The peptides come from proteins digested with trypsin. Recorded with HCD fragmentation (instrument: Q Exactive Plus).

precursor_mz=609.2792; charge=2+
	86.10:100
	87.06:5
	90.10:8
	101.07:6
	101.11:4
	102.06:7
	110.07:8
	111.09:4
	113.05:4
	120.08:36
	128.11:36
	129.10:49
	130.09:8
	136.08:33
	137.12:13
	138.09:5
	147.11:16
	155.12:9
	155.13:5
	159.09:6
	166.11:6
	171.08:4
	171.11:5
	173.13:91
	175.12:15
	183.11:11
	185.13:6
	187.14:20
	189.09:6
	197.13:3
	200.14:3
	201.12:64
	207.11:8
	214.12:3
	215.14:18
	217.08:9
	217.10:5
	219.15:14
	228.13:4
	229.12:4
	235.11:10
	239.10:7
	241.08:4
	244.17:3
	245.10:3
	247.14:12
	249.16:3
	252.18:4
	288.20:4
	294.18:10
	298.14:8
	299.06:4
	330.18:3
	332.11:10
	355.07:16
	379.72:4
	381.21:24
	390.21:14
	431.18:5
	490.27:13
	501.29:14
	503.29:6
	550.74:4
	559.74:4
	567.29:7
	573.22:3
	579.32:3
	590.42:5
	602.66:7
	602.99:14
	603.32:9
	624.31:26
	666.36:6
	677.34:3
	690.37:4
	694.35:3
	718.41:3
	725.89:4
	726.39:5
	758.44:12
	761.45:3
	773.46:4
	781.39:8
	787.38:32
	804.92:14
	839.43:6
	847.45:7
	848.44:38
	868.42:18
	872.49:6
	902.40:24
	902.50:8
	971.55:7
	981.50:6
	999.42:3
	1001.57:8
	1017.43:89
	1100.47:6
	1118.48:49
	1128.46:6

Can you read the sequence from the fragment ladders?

The precursor appears at m/z 609.2792 with charge 2+; its neutral mass is 1216.544 Da.

From the C-terminus, the y series, with water plus one proton (19.018) as its origin:
y1 147.11: +128.09 = K
y2 294.18: +147.07 = F
y3 381.21: +87.03 = S
y4 567.29: +186.08 = W
y5 624.31: +57.02 = G
y6 787.38: +163.07 = Y
y7 902.40: +115.02 = D
y8 1017.43: +115.03 = D
y9 1118.48: +101.05 = T
Remaining mass between the last y ion and MH+: 99.07 = V

Start at 1.007 (a proton) and follow the b series from the N-terminus:
b2 201.12: +200.11 = perhaps L/I + S, or T + V (order unknown)
b4 431.18: +230.06 = maybe D + D

The matched peptide is VTDDYGWSFK, calculated mass 1216.540 Da.

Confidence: 99%
Marked peaks:
immonium K: 101.11
immonium F: 120.08
y1-H2O: 129.10
y1-NH3: 130.09
immonium Y: 136.08
y1: 147.11
immonium W: 159.09
a2: 173.13
b2-H2O: 183.11
int. TD-CO: 189.09
b2: 201.12
int. SF-CO: 207.11
int. TD: 217.08
int. SF: 235.11
y2: 294.18
b3-H2O: 298.14
int. TDD: 332.11
y3: 381.21
b4: 431.18
y9-H2O²⁺: 550.74
y9²⁺: 559.74
y4: 567.29
y5: 624.31
y6: 787.38
y7: 902.40
y8-H2O: 999.42
y8: 1017.43
y9-H2O: 1100.47
y9: 1118.48